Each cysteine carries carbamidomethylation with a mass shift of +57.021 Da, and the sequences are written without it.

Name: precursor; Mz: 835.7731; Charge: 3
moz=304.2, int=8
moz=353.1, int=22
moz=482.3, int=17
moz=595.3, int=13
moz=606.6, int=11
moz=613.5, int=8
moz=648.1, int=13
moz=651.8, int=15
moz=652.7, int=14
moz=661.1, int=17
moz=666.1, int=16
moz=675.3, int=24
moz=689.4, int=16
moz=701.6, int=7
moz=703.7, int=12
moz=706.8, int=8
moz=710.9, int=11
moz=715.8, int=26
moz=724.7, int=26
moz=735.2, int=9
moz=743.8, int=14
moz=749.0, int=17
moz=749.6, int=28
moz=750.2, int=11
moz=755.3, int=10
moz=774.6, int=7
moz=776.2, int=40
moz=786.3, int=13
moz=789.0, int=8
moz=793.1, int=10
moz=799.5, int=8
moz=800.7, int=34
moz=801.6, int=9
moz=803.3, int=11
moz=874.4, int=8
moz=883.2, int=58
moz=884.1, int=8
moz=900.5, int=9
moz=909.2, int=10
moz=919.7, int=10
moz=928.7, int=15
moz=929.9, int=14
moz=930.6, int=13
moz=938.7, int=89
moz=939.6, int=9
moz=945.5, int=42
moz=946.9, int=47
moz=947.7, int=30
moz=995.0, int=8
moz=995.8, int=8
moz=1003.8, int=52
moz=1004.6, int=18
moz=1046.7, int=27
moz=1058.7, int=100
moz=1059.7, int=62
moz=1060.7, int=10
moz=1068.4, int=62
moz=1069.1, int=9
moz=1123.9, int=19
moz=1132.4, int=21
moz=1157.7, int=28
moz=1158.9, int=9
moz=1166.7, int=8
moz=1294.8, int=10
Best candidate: ELQELQTIKQHVLQQQQEER
Confidence: 0.99
PTMs: none | Matched intensity: 54% | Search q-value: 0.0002 | Source protein: Protein bassoon (Bsn, O88737) | Taxon: Mus musculus | Measured neutral mass: 2504.297 Da
Labelled peaks:
moz=304.2, int=8, ion=y2
moz=353.1, int=22, ion=?
moz=482.3, int=17, ion=b4-H2O
moz=595.3, int=13, ion=b5-H2O
moz=606.6, int=11, ion=b10++ or b15+++
moz=613.5, int=8, ion=b5
moz=648.1, int=13, ion=y10++
moz=651.8, int=15, ion=?
moz=652.7, int=14, ion=?
moz=661.1, int=17, ion=?
moz=666.1, int=16, ion=b11-H2O++
moz=675.3, int=24, ion=b11++
moz=689.4, int=16, ion=y5
moz=701.6, int=7, ion=?
moz=703.7, int=12, ion=?
moz=706.8, int=8, ion=?
moz=710.9, int=11, ion=?
moz=715.8, int=26, ion=?
moz=724.7, int=26, ion=b12++
moz=735.2, int=9, ion=?
moz=743.8, int=14, ion=?
moz=749.0, int=17, ion=?
moz=749.6, int=28, ion=?
moz=750.2, int=11, ion=?
moz=755.3, int=10, ion=y18+++
moz=774.6, int=7, ion=?
moz=776.2, int=40, ion=y12++
moz=786.3, int=13, ion=?
moz=789.0, int=8, ion=?
moz=793.1, int=10, ion=y19+++
moz=799.5, int=8, ion=y6-H2O
moz=800.7, int=34, ion=?
moz=801.6, int=9, ion=?
moz=803.3, int=11, ion=?
moz=874.4, int=8, ion=?
moz=883.2, int=58, ion=y14++
moz=884.1, int=8, ion=?
moz=900.5, int=9, ion=?
moz=909.2, int=10, ion=b15++
moz=919.7, int=10, ion=?
moz=928.7, int=15, ion=?
moz=929.9, int=14, ion=?
moz=930.6, int=13, ion=?
moz=938.7, int=89, ion=?
moz=939.6, int=9, ion=?
moz=945.5, int=42, ion=y7
moz=946.9, int=47, ion=y15++
moz=947.7, int=30, ion=?
moz=995.0, int=8, ion=?
moz=995.8, int=8, ion=?
moz=1003.8, int=52, ion=y16++
moz=1004.6, int=18, ion=?
moz=1046.7, int=27, ion=?
moz=1058.7, int=100, ion=y8
moz=1059.7, int=62, ion=y8 isotope
moz=1060.7, int=10, ion=?
moz=1068.4, int=62, ion=y17++
moz=1069.1, int=9, ion=?
moz=1123.9, int=19, ion=?
moz=1132.4, int=21, ion=y18++
moz=1157.7, int=28, ion=y9
moz=1158.9, int=9, ion=?
moz=1166.7, int=8, ion=?
moz=1294.8, int=10, ion=y10

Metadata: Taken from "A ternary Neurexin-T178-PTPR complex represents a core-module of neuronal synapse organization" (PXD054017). The study's record names Mus musculus and Rattus norvegicus. Experimental condition: material: brain membrane fraction; treatment: affinity purification with anti-RTN4R; method: Orbitrap Elite, CID top10. Digestion enzyme: trypsin. Fragments were measured at unit resolution, so match them within 0.5 m/z.